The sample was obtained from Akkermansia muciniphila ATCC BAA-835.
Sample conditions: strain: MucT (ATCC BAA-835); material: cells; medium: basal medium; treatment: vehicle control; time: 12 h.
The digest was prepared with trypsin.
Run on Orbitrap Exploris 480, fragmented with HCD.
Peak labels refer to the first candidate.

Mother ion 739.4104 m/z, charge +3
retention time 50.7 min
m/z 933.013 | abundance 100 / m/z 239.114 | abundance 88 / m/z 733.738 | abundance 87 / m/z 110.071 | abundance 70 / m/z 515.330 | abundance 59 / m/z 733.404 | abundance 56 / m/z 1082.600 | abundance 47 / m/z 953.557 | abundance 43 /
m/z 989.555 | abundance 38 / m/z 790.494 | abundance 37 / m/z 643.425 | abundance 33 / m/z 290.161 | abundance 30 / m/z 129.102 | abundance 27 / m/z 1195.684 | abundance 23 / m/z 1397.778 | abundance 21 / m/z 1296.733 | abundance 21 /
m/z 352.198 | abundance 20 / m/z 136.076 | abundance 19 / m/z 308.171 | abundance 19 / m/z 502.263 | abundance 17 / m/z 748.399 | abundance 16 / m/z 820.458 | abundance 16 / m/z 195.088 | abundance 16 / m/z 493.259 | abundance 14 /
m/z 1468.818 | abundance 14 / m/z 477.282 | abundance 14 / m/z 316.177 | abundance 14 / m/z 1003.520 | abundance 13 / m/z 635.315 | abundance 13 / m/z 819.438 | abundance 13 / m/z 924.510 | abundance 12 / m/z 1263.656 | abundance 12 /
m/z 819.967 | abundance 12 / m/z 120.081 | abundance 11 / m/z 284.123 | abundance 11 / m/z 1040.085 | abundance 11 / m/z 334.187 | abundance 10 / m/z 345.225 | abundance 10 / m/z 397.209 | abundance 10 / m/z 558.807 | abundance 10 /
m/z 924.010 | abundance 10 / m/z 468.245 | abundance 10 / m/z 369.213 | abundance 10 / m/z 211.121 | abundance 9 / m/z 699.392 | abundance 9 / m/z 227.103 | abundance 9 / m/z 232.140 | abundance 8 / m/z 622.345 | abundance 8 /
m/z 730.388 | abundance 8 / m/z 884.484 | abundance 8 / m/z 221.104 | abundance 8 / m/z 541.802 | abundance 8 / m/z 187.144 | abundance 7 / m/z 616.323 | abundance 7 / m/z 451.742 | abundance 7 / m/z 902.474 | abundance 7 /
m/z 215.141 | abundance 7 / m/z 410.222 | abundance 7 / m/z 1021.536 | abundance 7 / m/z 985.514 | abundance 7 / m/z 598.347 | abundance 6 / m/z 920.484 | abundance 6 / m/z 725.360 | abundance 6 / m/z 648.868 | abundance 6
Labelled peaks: 232.140 (y2); 345.225 (y3); 515.330 (y5); 643.425 (y6); 790.494 (y7); 953.557 (y8); 477.282 (y8++); 1082.600 (y9); 541.802 (y9++); 1195.684 (y10); 598.347 (y10++); 1296.733 (y11); 648.868 (y11++); 1397.778 (y12); 699.392 (y12++); 1468.818 (y13); 819.967 (y15++); 884.484 (y16++); 933.013 (y17++); 622.345 (y17+++); 989.555 (y18++); 1040.085 (y19++); 239.114 (b2); 352.198 (b3); 635.315 (b6); 748.399 (b7); 819.438 (b8); 410.222 (b8++); 920.484 (b9); 1021.536 (b10); 1263.656 (b12); 924.010 (y17-H2O++); 221.104 (b2-H2O); 334.187 (b3-H2O); 730.388 (b7-H2O); 902.474 (b9-H2O); 451.742 (b9-H2O++); 1003.520 (b10-H2O); 502.263 (b10-H2O++); 558.807 (b11-H2O++); 211.121 (a2); 733.404 (parent-H2O+++); 733.738 (parent-NH3+++); 227.103 (internal-PE); 284.123 (internal-PEG); 397.209 (internal-LPEG); 468.245 (internal-PEGLA); 110.071 (imm. H); 120.081 (imm. F); 136.076 (imm. Y); 924.510 (y17-H2O++ isotope)
What it could be:
1) HTLPEGLATTLEYFKGILGR: confident, 99%
Modified residues: none
Calculated monoisotopic mass: 2215.2001 Da
Precursor mass error: +4.2 ppm
Explained intensity: 86%
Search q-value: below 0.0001
From protein: NAD-dependent epimerase/dehydratase (Amuc_0029, B2UL87)
Species: Akkermansia muciniphila
Residues the ladder does not order: G16-I17, G19-R20